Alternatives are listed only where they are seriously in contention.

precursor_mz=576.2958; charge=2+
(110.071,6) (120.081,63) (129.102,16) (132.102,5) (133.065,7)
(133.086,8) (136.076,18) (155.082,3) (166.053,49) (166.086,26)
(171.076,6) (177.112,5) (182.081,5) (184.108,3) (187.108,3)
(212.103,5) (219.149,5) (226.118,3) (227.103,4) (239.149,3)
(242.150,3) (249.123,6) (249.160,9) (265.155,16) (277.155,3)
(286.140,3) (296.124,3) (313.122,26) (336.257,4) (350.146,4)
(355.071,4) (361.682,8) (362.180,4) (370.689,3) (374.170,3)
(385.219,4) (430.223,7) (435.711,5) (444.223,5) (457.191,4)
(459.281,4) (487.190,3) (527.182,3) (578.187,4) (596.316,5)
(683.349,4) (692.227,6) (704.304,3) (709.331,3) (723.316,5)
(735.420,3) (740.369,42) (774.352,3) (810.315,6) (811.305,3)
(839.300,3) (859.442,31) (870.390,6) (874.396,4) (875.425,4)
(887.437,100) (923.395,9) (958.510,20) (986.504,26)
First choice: IRDPNSGFVF
Confidence: 99%
Modified residues: none
Calculated monoisotopic mass: 1150.5771 Da
Mass error: -0.1 ppm
Explained intensity: 55%
Cleavages seen: 6 of 9
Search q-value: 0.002
Taxon: Homo sapiens
Precursor neutral mass: 1150.577 Da
Annotation:
120.081	imm(F)
166.086	y1+
184.108	int PN-CO
212.103	int PN
265.155	y2+
361.682	b7-H2O++
370.689	b7++
385.219	b3+
435.711	b8-NH3++
444.223	b8++
596.316	b5+
683.349	b6+
740.369	b7+
859.442	a8+
887.437	b8+
958.510	a9+
986.504	b9+

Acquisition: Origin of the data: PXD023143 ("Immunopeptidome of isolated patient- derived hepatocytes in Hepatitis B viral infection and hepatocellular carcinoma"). Sample origin: Homo sapiens. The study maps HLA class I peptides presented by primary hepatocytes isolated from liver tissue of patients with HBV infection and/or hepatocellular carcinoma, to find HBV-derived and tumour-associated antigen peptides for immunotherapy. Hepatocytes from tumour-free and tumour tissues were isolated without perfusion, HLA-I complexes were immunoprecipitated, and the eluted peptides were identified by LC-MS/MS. Conditions of this sample: extract: HLA-I bound peptides (immunoprecipitation). The peptides were measured without protease digestion. Fragmentation was carried out by HCD, with Orbitrap Fusion Lumos as the instrument.